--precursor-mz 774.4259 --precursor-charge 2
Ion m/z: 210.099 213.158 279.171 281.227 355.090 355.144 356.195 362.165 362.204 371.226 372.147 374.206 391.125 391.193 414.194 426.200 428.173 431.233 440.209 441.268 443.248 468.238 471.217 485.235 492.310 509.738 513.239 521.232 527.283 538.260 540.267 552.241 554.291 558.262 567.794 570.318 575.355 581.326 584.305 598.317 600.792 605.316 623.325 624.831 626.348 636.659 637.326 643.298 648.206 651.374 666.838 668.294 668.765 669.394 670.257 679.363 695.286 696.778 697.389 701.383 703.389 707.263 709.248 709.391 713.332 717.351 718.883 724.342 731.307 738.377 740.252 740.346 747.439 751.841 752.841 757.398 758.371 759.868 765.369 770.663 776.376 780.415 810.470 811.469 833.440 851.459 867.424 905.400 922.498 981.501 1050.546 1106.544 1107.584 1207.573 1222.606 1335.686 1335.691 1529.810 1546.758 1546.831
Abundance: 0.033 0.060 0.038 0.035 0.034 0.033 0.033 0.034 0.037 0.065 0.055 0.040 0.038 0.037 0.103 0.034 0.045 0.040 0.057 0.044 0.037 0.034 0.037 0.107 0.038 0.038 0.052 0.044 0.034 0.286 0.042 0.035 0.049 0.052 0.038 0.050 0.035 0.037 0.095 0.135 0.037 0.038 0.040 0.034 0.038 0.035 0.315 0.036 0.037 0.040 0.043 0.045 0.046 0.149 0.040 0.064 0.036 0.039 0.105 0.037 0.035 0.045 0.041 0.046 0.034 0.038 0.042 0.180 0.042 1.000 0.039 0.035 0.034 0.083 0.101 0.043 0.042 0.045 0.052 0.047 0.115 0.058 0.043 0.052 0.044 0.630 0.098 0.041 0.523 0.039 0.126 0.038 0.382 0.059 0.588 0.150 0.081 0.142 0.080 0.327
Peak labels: 213.158 b2; 391.193 y3; 414.194 int IDGQ; 441.268 b4; 521.232 y4-NH3; 538.260 y4; 554.291 y10++; 626.348 b6; 637.326 y5; 669.394 a7; 697.389 b7; 738.377 y6; 810.470 b8; 833.440 y7-H2O; 851.459 y7; 922.498 y8; 1050.546 y9; 1107.584 y10; 1222.606 y11; 1335.691 y12
Plausible peptides:
1) LVIDGQAITVFSER	99%
Formula: C69H114N18O22 | Monoisotopic mass: 1546.8355 Da | Explained intensity: 51% | Bond coverage: 10 of 13 | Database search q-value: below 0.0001

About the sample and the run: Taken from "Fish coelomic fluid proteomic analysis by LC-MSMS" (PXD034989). Enzyme used for proteolysis: trypsin. The instrument in this experiment was timsTOF Pro.